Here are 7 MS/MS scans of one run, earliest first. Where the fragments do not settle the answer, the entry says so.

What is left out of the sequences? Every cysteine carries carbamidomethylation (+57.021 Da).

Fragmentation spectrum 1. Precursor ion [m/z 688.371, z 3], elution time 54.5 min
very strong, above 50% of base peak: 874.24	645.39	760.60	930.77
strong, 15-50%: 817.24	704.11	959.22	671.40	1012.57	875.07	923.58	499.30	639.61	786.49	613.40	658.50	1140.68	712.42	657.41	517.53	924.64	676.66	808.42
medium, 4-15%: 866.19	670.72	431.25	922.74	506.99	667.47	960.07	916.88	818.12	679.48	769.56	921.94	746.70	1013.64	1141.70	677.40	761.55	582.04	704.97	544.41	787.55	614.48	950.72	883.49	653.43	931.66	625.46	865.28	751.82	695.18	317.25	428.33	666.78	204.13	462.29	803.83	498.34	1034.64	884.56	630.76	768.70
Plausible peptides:
1. RASIGQVGNEQHELINIGK 99%
Elemental formula: C87H147N29O29
Cleavages seen: 14 of 18
Specificity: one end was not made by the enzyme
Assignments:
m/z 204.13: y2
m/z 317.25: y3
m/z 428.33: b4
m/z 431.25: y4
m/z 462.29: y8^2+
m/z 506.99: b10^2+
m/z 517.53: y9-18^2+
m/z 544.41: y5
m/z 582.04: y10-18^2+
m/z 613.40: b6
m/z 614.48: b6 iso1
m/z 657.41: y6
m/z 676.66: y12^2+
m/z 704.11: b13^2+
m/z 712.42: b7
m/z 760.60: b14^2+
m/z 769.56: b8
m/z 786.49: y7
m/z 787.55: y7 iso1
m/z 817.24: b15^2+
m/z 874.24: b16^2+
m/z 883.49: b9
m/z 884.56: b9 iso1
m/z 923.58: y8
m/z 924.64: y8 iso1
m/z 930.77: b17^2+
m/z 959.22: b18^2+
m/z 1012.57: b10
m/z 1013.64: b10 iso1
m/z 1034.64: y9-17
m/z 1140.68: b11
m/z 1141.70: b11 iso1

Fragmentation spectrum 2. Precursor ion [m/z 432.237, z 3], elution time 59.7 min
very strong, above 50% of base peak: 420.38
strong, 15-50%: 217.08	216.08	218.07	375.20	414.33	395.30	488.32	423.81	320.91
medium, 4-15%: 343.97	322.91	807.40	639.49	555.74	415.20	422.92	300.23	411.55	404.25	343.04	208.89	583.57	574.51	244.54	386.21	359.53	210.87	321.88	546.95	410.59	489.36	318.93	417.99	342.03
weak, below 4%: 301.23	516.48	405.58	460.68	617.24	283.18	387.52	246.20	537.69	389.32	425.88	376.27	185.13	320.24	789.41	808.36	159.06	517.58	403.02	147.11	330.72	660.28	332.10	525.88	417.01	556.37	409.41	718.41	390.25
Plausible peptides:
1. IAFTGSTEIGK[Carbamyl]K 90%
Elemental formula: C57H95N15O19
Cleavages seen: 8 of 11
Assignments:
m/z 147.11: y1
m/z 185.13: b2
m/z 217.08: b4^2+
m/z 332.10: b3
m/z 375.20: y3
m/z 376.27: y3 iso1
m/z 395.30: b8-18^2+
m/z 422.92: y8-18^2+
m/z 488.32: y4
m/z 555.74: y10^2+
m/z 617.24: y5
m/z 718.41: y6
m/z 807.40: b8
m/z 808.36: b8 iso1

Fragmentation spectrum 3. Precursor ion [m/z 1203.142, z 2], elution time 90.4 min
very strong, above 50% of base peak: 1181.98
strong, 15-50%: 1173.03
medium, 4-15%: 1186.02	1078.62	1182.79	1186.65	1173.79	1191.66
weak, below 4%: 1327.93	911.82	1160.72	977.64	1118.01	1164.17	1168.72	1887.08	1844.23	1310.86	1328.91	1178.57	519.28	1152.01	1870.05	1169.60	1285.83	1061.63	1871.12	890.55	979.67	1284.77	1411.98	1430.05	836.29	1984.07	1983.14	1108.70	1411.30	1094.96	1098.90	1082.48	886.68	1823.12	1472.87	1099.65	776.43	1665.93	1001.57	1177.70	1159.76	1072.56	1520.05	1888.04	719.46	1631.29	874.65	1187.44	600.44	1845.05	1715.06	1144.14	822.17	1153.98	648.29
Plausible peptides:
1. [Carbamyl]-KAVIERFNNVLTSNGAEITGTK 85%
2. K[Carbamyl]AVIERFNNVLTSNGAEITGTK 5%
Elemental formula: C103H173N31O35
Cleavages seen: 6 of 21
Assignments (best match):
m/z 519.28: y5
m/z 911.82: y17^2+
m/z 977.64: y10
m/z 1078.62: y11
m/z 1118.01: y21^2+
m/z 1186.65: a10
m/z 1191.66: y12
m/z 1310.86: b11-17
m/z 1327.93: b11
m/z 1328.91: b11 iso1
m/z 1887.08: b17
m/z 1888.04: b17 iso1

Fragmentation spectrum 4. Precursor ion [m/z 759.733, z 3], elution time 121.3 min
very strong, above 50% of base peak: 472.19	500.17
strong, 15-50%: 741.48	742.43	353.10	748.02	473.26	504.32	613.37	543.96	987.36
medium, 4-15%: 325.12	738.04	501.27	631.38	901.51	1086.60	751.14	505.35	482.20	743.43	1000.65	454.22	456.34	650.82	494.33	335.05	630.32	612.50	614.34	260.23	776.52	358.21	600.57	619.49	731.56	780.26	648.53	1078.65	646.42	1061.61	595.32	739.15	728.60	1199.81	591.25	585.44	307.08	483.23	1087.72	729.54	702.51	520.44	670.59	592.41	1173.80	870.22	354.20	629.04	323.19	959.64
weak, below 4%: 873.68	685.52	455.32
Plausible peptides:
1. [Carbamyl]-AVIERFNNVLTSNGAEITGTK 85%
Elemental formula: C97H161N29O34
Cleavages seen: 8 of 20
Assignments:
m/z 260.23: y5^2+
m/z 325.12: y6^2+
m/z 456.34: b4
m/z 494.33: b8^2+
m/z 543.96: b9^2+
m/z 595.32: b5-17
m/z 600.57: b10^2+
m/z 612.50: b5
m/z 630.32: y6-18
m/z 631.38: y6-17
m/z 648.53: y6
m/z 741.48: b6-18
m/z 751.14: y15-18^2+ or b13^2+
m/z 776.52: y8
m/z 987.36: b18^2+ or b8
m/z 1078.65: y11
m/z 1086.60: b9
m/z 1087.72: b9 iso1
m/z 1199.81: b10

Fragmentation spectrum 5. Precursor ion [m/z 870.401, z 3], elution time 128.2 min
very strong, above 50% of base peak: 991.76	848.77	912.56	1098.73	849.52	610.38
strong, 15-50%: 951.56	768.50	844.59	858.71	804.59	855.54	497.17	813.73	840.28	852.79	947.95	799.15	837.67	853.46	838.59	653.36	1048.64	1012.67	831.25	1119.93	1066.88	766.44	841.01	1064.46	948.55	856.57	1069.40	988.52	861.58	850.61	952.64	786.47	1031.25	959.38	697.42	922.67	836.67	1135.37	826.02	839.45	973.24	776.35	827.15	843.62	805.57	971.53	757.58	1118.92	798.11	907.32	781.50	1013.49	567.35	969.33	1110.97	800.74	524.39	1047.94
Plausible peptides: unassigned

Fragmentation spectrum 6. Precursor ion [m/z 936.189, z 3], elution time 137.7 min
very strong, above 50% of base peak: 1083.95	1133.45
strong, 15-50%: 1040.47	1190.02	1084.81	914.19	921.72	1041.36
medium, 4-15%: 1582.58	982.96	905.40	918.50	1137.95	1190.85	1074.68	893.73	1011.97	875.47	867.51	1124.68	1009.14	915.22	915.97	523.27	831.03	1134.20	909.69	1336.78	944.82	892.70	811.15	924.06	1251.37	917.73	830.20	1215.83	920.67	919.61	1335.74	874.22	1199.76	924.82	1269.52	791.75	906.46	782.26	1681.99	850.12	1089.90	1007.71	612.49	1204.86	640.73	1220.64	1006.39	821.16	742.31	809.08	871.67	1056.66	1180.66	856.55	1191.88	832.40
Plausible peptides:
1. EGIQLVSGGTDNHLILVDLRSLGLTGK via the M+1 peak 85%
Elemental formula: C122H209N35O40
Cleavages seen: 8 of 26
Assignments:
m/z 523.27: b5-18
m/z 875.47: y16^2+
m/z 982.96: y18^2+
m/z 1011.97: y19^2+
m/z 1040.47: y20^2+
m/z 1074.68: y21-18^2+
m/z 1083.95: y21^2+
m/z 1133.45: y22^2+
m/z 1190.02: y23^2+
m/z 1251.37: b24^2+

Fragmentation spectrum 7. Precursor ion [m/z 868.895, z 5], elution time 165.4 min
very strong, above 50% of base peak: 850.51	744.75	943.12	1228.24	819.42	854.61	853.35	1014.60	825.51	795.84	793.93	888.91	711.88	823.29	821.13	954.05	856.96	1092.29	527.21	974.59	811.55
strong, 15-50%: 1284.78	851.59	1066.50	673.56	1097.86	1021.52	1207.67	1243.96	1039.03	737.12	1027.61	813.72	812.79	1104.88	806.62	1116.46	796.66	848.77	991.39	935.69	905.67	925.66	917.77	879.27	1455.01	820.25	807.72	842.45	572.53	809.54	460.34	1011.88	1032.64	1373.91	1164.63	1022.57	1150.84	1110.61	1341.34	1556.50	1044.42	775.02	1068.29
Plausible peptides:
1. ITNIQEILPVLEQ[Deamidated]VVQQGKPLLLIAEDVEGEALATLVVNK via the M+2 peak 20%
2. ITN[Deamidated]IQEILPVLEQVVQQGKPLLLIAEDVEGEALATLVVNK via the M+2 peak 15%
3. ITNIQEILPVLEQVVQ[Deamidated]QGKPLLLIAEDVEGEALATLVVNK via the M+2 peak 15%
4. ITNIQEILPVLEQVVQQ[Deamidated]GKPLLLIAEDVEGEALATLVVNK via the M+2 peak 15%
Assignments (best match):
m/z 572.53: y5
m/z 673.56: y6
m/z 925.66: b8
m/z 1228.24: b22^2+
m/z 1284.78: b23^2+
m/z 1341.34: b24^2+

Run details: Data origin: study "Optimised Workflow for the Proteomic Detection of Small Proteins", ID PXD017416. The sample derives from Bacillus subtilis subsp. subtilis str. 168. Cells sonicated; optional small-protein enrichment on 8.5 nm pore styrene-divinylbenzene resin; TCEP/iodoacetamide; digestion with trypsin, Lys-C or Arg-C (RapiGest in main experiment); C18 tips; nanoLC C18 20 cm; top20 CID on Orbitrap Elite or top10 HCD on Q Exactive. Conditions of this sample: strain: 168 trp+; material: cells; extract: Lys-C digest; method: LTQ Orbitrap Elite, CID. Proteins were subjected to digestion with trypsin. The fragments were produced by CID. Fragment tolerance: 0.5 m/z.